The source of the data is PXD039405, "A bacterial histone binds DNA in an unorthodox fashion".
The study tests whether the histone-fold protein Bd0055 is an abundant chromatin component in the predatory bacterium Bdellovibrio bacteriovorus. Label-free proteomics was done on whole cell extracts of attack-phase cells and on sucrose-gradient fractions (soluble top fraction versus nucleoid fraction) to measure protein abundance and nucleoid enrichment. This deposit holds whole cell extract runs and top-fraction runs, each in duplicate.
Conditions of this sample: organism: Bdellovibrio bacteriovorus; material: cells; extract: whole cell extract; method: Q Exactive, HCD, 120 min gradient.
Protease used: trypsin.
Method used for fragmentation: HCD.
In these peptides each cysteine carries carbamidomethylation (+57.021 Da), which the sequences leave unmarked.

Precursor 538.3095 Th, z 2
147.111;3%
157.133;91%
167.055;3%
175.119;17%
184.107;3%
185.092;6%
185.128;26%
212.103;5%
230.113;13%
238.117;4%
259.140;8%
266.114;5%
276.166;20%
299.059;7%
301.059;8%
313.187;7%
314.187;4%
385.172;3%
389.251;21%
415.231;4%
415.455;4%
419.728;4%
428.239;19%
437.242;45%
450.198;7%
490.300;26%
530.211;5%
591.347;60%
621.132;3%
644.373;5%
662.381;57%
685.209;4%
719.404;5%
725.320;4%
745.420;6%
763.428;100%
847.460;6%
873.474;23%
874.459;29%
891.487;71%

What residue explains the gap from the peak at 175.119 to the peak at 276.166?
The residue mass of threonine (T) is 101.048, which matches the gap of 101.047.

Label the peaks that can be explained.
175.119 y1 +R, 276.166 y2 +T, 389.251 y3 +I, 490.300 y4 +T, 591.347 y5 +T, 662.381 y6 +A, 763.428 y7 +T, 891.487 y8 +Q, 185.128 b2 +AI, 313.187 b3 +Q, 259.140 y2-NH3, 644.373 y6-H2O, 745.420 y7-H2O, 873.474 y8-H2O, 874.459 y8-NH3, 437.242 y8-H2O^2, 157.133 a2, 212.103 int QT-H2O, 230.113 int QT

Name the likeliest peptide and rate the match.
AIQTATTITR
Estimated probability: 99%